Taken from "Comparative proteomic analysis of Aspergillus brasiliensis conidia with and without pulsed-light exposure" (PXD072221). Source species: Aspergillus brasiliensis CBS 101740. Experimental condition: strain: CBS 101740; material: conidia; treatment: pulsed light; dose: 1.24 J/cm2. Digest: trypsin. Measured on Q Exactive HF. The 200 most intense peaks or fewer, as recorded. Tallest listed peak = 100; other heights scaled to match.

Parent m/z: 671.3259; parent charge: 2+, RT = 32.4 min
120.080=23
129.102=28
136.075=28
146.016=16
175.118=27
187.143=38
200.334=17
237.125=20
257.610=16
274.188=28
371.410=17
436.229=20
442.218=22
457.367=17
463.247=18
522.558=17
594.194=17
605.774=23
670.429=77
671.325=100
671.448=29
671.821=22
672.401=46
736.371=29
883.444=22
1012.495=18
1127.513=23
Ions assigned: 175.118 is y1, 436.229 is y3, 736.371 is y6, 883.444 is y7, 442.218 is y7^2, 1012.495 is y8, 1127.513 is y9, 605.774 is y10-H2O^2, 187.143 is a2, 671.325 is prec^2, 120.080 is immonium F, 671.821 is prec^2 iso1
Peptide: LTDEFGKDFNR
Estimated probability: 99%
PTMs: none; Molecular formula: C59H88N16O20; Theoretical neutral mass: 1340.6361 Da; Intensity explained: 48%; From protein: Heat shock protein 60 (ASPBRDRAFT_47855, A0A1L9U6L5); Species: Aspergillus brasiliensis; Observed mass: 1340.637 Da; Order not fixed by the main ion series: L1-T2, G6-D8, F9-N10